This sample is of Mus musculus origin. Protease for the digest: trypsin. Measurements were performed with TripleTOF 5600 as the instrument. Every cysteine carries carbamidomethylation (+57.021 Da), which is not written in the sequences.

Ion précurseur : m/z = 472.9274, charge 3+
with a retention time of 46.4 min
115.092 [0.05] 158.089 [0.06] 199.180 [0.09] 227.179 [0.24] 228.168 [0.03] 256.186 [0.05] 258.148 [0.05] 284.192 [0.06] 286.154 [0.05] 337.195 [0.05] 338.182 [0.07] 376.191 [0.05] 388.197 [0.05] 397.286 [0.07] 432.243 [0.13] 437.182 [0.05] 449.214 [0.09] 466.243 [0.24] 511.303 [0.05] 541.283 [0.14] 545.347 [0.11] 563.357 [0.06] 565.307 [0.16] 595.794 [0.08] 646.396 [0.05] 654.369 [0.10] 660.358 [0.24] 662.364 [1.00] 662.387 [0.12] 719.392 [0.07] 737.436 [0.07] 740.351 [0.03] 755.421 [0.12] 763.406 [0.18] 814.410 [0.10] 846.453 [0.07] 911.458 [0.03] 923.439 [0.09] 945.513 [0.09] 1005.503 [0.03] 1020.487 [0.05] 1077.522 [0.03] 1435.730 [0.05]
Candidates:
* LLLGPCTPVQYR	99%
Chemical formula: C64H105N17O17S
Calculated mass: 1415.7595 Da
Bond coverage: 9 of 11
Source protein: Flavin-containing monooxygenase 5 (Fmo5, P97872)
Taxon: Mus musculus
Measured neutral mass: 1415.760 Da
Labelled peaks:
y2	338.182
y3	466.243
y4	565.307
y5	662.364
y6	763.406
y7	923.439
y8	1020.487
y9	1077.522
y10^2	595.794
b2	227.179
b4	397.286
b6	654.369
b7	755.421
y3-17	449.214
a2	199.180